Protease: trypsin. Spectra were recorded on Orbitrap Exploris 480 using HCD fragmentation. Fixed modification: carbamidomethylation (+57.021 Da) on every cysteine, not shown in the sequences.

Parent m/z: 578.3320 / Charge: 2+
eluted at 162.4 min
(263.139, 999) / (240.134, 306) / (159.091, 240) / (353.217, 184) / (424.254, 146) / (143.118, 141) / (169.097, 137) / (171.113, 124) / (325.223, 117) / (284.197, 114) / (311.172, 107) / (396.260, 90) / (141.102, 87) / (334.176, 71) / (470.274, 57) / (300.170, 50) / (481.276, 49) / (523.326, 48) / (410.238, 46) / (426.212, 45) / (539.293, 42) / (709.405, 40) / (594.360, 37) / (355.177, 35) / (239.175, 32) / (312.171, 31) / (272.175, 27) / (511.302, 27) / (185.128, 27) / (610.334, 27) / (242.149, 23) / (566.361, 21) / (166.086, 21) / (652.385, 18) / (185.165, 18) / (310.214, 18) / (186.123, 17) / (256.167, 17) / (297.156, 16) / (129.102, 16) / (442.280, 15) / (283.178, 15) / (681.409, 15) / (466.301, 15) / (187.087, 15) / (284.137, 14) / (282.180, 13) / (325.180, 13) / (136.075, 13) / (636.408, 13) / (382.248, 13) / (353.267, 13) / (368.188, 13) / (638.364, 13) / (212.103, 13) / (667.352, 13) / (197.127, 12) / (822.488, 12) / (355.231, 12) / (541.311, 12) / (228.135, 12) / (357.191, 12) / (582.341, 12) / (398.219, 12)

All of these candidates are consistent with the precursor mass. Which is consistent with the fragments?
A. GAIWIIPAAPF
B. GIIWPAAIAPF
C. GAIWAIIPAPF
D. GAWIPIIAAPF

B: GIIWPAAIAPF. Counting the matched b and y ions gives 6 for A, 9 for B, 5 for C and 5 for D.

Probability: 99%
Ions assigned: {"166.09": "y1", "263.14": "y2", "334.18": "y3", "171.11": "b2", "284.20": "b3", "470.27": "b4", "638.36": "b6", "709.41": "b7", "822.49": "b8", "143.12": "a2", "442.28": "a4", "681.41": "a7", "141.10": "int. PA-CO", "169.10": "int. PA", "185.13": "int. AI", "240.13": "int. PAA", "256.17": "int. AAI", "272.18": "int. IW-CO", "282.18": "int. IAP", "284.14": "int. WP", "300.17": "int. IW", "353.22": "int. PAAI", "355.18": "int. WPA", "424.25": "int. PAAIA", "426.21": "int. WPAA", "159.09": "imm W"}